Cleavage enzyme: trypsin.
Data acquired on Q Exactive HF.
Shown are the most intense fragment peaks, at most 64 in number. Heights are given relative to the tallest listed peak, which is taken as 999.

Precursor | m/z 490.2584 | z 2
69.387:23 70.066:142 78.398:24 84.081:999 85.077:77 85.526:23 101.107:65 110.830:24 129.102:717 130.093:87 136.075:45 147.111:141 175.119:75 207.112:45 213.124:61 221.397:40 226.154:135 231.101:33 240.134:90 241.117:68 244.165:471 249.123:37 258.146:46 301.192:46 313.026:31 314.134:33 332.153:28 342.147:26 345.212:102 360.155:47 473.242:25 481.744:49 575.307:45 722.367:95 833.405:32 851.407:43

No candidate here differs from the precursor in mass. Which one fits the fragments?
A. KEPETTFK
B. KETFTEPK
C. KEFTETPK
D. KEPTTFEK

Candidate C: KEFTETPK. Matched b and y ions: 5 for A, 6 for B, 8 for C and 5 for D.

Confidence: high, 99%
Assignments:
Imm-P	70.066
Imm-K-NH3	84.081
a_1	101.107
y_1-H2O	129.102
y_1	147.111
y_2-H2O	226.154
b_2-H2O	240.134
b_2-NH3	241.117
y_2	244.165
b_2	258.146
y_3	345.212
prec-NH3++	481.744
y_5	575.307
y_6	722.367
b_7	833.405
y_7	851.407